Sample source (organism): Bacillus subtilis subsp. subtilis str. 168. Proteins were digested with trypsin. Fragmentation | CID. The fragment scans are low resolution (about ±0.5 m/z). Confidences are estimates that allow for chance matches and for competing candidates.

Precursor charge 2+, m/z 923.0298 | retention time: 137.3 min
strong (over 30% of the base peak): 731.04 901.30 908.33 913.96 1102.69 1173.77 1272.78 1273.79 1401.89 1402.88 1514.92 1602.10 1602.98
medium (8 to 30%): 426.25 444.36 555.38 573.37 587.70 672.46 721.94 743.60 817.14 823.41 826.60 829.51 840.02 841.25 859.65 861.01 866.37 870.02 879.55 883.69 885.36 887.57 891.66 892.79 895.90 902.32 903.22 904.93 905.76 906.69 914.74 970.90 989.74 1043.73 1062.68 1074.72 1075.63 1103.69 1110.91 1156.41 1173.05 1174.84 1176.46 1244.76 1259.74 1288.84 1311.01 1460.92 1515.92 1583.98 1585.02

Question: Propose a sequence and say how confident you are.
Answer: AALEALTRYLAVELSPK (near certain)

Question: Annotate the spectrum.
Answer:
ion	m/z
b15	1602.10
b12	1272.78
b15 13C	1602.98
b13	1401.89
b10	1102.69
precursor-H2O^2	913.96
b14	1514.92
b12 13C	1273.79
b11	1173.77
b13 13C	1402.88
y13^2	731.04
b15-H2O	1583.98
y5	573.37
y5-H2O	555.38
y7	743.60
b10 13C	1103.69
b14 13C	1515.92
y16^2	887.57
b11 13C	1174.84
y6	672.46
b8	826.60
b15-H2O 13C	1585.02
b9	989.74
a10	1074.72
y11-NH3	1259.74
y4	444.36
y13	1460.92

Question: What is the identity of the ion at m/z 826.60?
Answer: m/z 826.60 = b8; the first 8 residues (AALEALTR), charge 1+.

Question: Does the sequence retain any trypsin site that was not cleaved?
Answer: Missed cleavage count: 1; located after R8.

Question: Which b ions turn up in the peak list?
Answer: b8, b9, b10, b11, b12, b13, b14 and b15.

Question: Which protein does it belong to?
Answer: Enoyl-[acyl-carrier-protein] reductase [NADPH] FabL (fabL, P71079), residues 159 to 175.